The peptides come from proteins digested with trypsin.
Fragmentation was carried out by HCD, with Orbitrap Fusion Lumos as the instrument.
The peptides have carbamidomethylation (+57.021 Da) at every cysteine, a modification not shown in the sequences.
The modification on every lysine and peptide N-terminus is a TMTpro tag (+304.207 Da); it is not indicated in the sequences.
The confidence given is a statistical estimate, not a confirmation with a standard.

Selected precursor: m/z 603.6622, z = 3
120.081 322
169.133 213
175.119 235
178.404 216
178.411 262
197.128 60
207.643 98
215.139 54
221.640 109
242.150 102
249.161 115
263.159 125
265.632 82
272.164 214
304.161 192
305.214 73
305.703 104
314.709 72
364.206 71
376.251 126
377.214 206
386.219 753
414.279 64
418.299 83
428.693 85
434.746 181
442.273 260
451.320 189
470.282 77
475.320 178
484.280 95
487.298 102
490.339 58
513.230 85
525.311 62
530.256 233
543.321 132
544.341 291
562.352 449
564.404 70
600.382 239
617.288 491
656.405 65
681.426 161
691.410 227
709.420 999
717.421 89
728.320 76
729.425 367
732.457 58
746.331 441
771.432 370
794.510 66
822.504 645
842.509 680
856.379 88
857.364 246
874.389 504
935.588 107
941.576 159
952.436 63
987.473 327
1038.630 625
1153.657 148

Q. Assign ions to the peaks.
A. {"175.12": "y1", "304.16": "y2", "530.26": "y4", "265.63": "y4(2+)", "617.29": "y5", "746.33": "y6", "874.39": "y7", "987.47": "y8", "376.25": "b1", "475.32": "b2", "562.35": "b3", "709.42": "b4", "822.50": "b5", "935.59": "b6", "513.23": "y4-NH3", "728.32": "y6-H2O", "856.38": "y7-H2O", "857.36": "y7-NH3", "428.69": "y7-H2O(2+)", "544.34": "b3-H2O", "691.41": "b4-H2O", "681.43": "a4", "794.51": "a5", "242.15": "LQ internal", "484.28": "LLQE internal", "120.08": "imm(F)", "305.21": "intact tag"}

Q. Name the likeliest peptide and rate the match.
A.
1) AVSFLLQESPEER (firm)

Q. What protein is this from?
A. Centromere protein I (CENPI, Q92674), residues 692 to 704.

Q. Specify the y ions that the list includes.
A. y1, y2, y4, y5, y6, y7 and y8.